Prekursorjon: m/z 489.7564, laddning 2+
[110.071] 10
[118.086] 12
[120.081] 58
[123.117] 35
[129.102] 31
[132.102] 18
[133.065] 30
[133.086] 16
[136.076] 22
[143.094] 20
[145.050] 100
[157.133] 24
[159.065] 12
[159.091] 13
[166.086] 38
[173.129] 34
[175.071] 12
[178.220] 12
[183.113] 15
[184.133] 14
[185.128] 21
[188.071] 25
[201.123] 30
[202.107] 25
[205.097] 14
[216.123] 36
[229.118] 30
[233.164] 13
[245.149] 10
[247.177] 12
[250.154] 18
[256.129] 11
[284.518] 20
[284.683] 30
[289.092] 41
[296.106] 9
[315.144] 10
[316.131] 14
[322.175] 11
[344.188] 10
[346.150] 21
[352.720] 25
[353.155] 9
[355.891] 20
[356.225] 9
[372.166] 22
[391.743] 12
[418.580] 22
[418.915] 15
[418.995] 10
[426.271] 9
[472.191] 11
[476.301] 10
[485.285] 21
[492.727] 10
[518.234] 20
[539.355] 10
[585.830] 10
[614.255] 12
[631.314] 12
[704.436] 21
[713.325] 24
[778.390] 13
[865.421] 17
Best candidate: LSFIGSHAF, firm
Mods: none | Bonds covered: 5 of 8 | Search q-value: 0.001 | Order not shown by the fragments: G5-A8
Interpreted peaks: 166.09 y1 | 518.23 y5 | 631.31 y6 | 778.39 y7 | 865.42 y8 | 201.12 b2 | 183.11 b2-H2O | 173.13 a2 | 110.07 imm(H) | 120.08 imm(F)

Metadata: Sample species: Homo sapiens. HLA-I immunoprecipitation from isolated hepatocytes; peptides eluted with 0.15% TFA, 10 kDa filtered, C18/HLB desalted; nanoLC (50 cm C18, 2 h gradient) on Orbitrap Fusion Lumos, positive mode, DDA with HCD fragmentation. A protease was not used on the sample before the peptides were measured. Mass spectrometer Orbitrap Fusion Lumos, fragmentation HCD.